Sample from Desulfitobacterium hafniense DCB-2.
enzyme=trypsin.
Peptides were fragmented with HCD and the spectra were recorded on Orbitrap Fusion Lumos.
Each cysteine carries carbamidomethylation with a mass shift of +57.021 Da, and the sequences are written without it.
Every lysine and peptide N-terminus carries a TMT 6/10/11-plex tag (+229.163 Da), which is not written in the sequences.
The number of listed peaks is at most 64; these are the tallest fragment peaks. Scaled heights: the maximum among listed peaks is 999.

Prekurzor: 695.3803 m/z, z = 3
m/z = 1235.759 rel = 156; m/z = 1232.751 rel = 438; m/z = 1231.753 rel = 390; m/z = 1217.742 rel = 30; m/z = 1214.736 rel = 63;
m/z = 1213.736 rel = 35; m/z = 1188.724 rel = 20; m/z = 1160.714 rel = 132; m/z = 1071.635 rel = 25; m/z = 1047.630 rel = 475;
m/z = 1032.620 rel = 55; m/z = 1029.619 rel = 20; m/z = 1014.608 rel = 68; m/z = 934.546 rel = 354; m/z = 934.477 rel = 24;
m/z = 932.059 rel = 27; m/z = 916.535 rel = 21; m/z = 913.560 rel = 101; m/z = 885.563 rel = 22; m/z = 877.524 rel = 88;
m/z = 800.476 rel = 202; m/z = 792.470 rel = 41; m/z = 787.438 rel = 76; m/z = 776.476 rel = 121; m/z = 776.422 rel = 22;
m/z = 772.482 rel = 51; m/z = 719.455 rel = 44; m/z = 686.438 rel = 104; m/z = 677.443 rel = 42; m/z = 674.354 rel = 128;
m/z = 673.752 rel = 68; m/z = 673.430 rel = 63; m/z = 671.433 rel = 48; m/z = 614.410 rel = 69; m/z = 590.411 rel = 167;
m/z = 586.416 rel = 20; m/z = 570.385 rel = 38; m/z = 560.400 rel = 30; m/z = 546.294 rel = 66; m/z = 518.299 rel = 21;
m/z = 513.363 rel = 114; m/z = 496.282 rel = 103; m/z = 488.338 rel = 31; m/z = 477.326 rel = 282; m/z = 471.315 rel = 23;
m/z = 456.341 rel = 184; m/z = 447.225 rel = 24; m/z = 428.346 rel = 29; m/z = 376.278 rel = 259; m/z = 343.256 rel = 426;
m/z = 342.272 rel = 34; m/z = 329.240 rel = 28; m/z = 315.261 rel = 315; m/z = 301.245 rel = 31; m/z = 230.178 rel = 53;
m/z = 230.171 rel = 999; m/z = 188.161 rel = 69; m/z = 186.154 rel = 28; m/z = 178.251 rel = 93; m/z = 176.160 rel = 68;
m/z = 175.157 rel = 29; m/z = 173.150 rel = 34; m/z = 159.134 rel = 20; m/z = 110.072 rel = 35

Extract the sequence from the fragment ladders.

Neutral precursor mass: 2083.119 Da, from m/z 695.3803 at charge 3+.

y ladder from the C-terminus, baseline water + proton = 19.018:
y1 376.278: +357.260 = K(+229.16)
y2 477.326: +101.048 = T
y3 590.411: +113.085 = L/I
y4 677.443: +87.032 = S
y5 792.470: +115.027 = D
Step from the final y ion to the whole peptide (MH+): 1291.66 = an unread stretch

Series: b; read from: N-terminus; start: a proton (1.007):
b2 447.225: +446.218 = a gap consistent with C(+57.02) + G, after taking off the terminal +229.16
b3 546.294: +99.069 = V
b4 674.354: +128.060 = Q
b5 787.438: +113.084 = L/I
b6 934.477: +147.039 = M(+15.99)

The complement of y 792.470 lies 358.19 from b 934.477: an unread stretch

These singly charged ions give only part of the sequence: <446.218>VQLM[Oxidation]<358.19>DSLTK. Read L as L or I.

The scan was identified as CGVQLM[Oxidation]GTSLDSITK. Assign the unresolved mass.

446.218: [TMT6plex]-C[Carbamidomethyl]G, 446.215 by calculation
358.19: GTSL, 358.185 by calculation
Calculated mass 2083.106 Da; observed 2083.119 Da.

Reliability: confident, 99%
Annotation: 230.171 cleaved tag | 376.278 y1 | 447.225 b2 | 477.326 y2 | 518.299 a3 | 546.294 b3 | 590.411 y3 | 674.354 b4 | 677.443 y4 | 787.438 b5 | 792.470 y5 | 934.477 b6